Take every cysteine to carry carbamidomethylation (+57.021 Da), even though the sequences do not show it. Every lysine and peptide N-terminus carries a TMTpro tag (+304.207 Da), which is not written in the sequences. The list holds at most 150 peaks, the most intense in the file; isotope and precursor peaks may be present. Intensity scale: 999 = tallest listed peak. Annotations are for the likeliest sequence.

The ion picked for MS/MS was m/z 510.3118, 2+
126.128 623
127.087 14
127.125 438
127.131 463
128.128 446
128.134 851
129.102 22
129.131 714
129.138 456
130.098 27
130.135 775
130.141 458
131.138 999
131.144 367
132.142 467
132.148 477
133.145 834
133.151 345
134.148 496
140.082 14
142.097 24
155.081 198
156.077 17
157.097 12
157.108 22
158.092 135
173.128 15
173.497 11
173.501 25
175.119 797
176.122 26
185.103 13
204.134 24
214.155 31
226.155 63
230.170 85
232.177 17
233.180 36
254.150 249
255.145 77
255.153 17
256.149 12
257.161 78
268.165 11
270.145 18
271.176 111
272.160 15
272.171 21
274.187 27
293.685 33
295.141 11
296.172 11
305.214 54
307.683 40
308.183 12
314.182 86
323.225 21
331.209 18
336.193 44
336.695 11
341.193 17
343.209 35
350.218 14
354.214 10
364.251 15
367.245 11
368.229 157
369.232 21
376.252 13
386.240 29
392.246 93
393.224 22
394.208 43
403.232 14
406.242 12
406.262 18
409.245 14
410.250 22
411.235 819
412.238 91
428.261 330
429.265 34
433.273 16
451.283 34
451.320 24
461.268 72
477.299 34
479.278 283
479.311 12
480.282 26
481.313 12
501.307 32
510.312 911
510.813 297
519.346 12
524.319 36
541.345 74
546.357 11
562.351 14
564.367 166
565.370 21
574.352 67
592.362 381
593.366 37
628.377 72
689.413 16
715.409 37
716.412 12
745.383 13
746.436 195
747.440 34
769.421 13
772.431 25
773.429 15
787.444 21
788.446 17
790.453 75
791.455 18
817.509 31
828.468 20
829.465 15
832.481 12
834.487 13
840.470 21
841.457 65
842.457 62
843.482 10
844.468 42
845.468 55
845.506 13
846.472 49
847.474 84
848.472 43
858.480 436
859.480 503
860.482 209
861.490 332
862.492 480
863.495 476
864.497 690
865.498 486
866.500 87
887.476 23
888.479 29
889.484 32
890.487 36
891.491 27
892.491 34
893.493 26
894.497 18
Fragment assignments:
175.12: y1
274.19: y2
331.21: y3
428.26: y4
541.35: y5
271.18: y5^2+
628.38: y6
392.25: b1
479.28: b2
592.36: b3
689.41: b4
746.44: b5
845.51: b6
157.11: y1-18
158.09: y1-17
257.16: y2-17
314.18: y3-17
410.25: y4-18
411.24: y4-17
524.32: y5-17
461.27: b2-18
574.35: b3-18
364.25: a1
451.28: a2
564.37: a3
817.51: a6
501.31: precursor-18^2+
510.31: precursor^2+
127.09: int. PG-28
129.10: int. GV-28
155.08: int. PG
157.10: int. GV
254.15: int. PGV
268.17: int. LPG
305.21: tag ion
126.13: tag reporter
127.13: tag reporter
127.13: tag reporter
128.13: tag reporter
128.13: tag reporter
129.13: tag reporter
129.14: tag reporter
130.14: tag reporter
130.14: tag reporter
131.14: tag reporter
131.14: tag reporter
132.14: tag reporter
132.15: tag reporter
133.15: tag reporter
133.15: tag reporter
134.15: tag reporter
176.12: y1 13C
255.15: int. PGV 13C
412.24: y4-17 13C
429.27: y4 13C
480.28: b2 13C
510.81: precursor^2+ 13C
565.37: a3 13C
593.37: b3 13C
747.44: b5 13C
Candidates: {"SSLPGVR": "very strong"}
Calculated mass: 1018.6096 Da
Matched intensity: 72%
Backbone bonds with an ion: 6 of 6
Taxon: Rattus norvegicus
Observed mass: 1018.609 Da
Residues the ladder does not order: none

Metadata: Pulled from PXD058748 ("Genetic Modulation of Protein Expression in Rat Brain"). Sample organism: Rattus norvegicus. Conditions of this sample: material: whole brain. Proteolysis: trypsin. The instrument in this experiment was Orbitrap Fusion; ions were fragmented by HCD.